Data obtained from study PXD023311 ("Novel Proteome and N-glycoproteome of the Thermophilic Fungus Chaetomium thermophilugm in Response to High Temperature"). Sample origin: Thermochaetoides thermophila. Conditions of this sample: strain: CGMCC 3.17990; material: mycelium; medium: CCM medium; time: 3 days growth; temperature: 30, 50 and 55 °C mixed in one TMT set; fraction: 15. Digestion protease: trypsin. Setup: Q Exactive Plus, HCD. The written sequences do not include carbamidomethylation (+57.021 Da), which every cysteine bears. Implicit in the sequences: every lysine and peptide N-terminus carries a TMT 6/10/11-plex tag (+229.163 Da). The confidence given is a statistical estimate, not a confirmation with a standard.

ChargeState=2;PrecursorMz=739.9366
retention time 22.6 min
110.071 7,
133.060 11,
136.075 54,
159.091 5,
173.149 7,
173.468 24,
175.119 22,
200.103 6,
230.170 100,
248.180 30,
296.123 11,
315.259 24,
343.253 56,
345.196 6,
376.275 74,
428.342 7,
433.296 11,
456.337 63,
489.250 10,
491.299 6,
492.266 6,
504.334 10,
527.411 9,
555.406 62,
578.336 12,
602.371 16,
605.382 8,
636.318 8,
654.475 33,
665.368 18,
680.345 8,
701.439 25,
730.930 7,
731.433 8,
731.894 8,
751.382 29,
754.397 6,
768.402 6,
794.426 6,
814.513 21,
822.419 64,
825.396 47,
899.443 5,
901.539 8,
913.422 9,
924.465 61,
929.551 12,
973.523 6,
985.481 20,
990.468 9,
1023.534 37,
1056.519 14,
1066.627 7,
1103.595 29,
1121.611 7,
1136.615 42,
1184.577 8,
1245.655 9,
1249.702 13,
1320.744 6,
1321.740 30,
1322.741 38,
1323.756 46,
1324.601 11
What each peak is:
376.275: y1
491.299: y2
578.336: y3
665.368: y4
825.396: y5
924.465: y6
1023.534: y7
1136.615: y8
343.253: b1
456.337: b2
555.406: b3
654.475: b4
814.513: b5
901.539: b6
1103.595: b8
315.259: a1
428.342: a2
527.411: a3
730.930: precursor-H2O(2+)
230.170: tag ion
731.433: precursor-H2O(2+) 13C
Putative peptide: LLVVCSSDK
P(correct): 99%
Monoisotopic mass: 1477.8580 Da; Error: +0.4 ppm; Intensity explained: 53%; Bond coverage: 8 of 8; Protein: ATP synthase subunit gamma (CTHT_0057740, G0SCM3); Position in protein: 95-103; Measured neutral mass: 1477.859 Da; Order taken from the database: none